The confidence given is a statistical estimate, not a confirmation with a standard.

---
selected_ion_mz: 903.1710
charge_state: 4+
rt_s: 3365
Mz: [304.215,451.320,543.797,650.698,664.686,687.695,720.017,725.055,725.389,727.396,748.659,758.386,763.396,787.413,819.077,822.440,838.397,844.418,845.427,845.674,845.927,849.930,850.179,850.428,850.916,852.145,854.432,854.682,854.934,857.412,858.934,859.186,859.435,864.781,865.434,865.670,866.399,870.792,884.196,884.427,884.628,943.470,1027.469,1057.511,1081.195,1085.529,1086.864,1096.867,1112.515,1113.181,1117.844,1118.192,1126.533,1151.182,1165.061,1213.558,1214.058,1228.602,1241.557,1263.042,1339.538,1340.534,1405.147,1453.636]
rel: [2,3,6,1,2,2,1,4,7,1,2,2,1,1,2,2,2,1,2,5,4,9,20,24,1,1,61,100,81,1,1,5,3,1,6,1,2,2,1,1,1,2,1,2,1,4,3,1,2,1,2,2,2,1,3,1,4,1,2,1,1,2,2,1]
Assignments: 304.215 (y2++), 451.320 (y1), 543.797 (y6++), 720.017 (y12+++), 727.396 (b4), 943.470 (b6), 1057.511 (b7), 1126.533 (b8-H3PO4), 1213.558 (b16-H3PO4++), 1241.557 (b9-H3PO4), 1339.538 (b9), 1340.534 (b9 isotope)
Sequence: [+304.2071]-STAYSENS[+79.9663]DIS[+79.9663]NNK[+304.2071]EDYNSDRK[+304.2071]
Conf.: strong, 85%
Runners-up: none of these [very weak, 15%]
PTMs: a TMTpro tag on the N-terminus, phosphorylation on S8, phosphorylation on S11, a TMTpro tag on K14 and a TMTpro tag on K22
Formula: C126[13C]21H234N34[15N]6O60P2
Theoretical neutral mass: 3608.6491 Da
Precursor error: +1.6 ppm
Share of listed intensity explained: 6%
Backbone bonds with an ion: 8 of 21
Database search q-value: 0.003
From protein: Dynamin N-terminal domain-containing protein (PF3D7_0821000, Q8IB44)
Residues: 29-50
Stretches of unproven order: S1-Y4, S5-E6, S8-D9, S11-D16, Y17-D20

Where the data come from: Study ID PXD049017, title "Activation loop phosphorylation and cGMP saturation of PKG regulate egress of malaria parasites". Biological source: Plasmodium falciparum 3D7. The sample: strain: 3D7; material: schizonts; treatment: compound 2 for 2 h then washout for 15 min; extract: phosphopeptides (SMOAC TiO2 and Fe-NTA), high pH reversed-phase fraction; tmt mix: PKG-GFP control, pkg T695A and pkg T695E lines (rapamycin treated), 3 biological x 2 technical replicates; fraction: 4. Proteolysis: trypsin. Peptides were fragmented with CID and the spectra were recorded on Orbitrap Eclipse.